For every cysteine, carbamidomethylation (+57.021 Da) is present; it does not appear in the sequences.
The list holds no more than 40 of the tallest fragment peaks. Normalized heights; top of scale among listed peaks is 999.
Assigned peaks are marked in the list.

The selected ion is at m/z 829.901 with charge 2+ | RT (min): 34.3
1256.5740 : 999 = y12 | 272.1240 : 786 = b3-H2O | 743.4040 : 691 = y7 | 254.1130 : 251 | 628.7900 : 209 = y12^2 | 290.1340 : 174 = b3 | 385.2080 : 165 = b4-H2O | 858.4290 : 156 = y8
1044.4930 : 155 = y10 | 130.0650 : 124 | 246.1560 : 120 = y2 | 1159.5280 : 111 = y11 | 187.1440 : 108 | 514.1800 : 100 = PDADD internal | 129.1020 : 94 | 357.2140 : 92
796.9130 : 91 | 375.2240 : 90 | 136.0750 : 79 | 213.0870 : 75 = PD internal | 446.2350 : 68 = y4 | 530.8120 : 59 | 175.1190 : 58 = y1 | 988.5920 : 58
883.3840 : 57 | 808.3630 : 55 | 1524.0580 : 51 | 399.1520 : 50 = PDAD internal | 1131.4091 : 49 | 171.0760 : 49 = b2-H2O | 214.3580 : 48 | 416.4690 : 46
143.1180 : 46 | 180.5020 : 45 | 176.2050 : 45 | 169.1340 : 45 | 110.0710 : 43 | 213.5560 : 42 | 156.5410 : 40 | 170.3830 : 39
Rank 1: TSTIPDADDPSIAEAR, very strong
Elemental formula: C68H111N19O29 | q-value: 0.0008 | Taxon: Mycobacterium tuberculosis | Measured neutral mass: 1657.787 Da

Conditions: Species in the dataset: Homo sapiens and Mycobacterium tuberculosis H37Rv. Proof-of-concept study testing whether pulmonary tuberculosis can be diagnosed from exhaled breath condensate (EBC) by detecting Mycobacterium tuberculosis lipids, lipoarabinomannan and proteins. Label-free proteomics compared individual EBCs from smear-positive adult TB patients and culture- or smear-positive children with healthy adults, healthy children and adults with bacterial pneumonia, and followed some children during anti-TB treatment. Experimental condition: material: exhaled breath condensate; extract: total protein, trypsin digest. Digest: trypsin. The spectra were recorded on Q Exactive HF-X.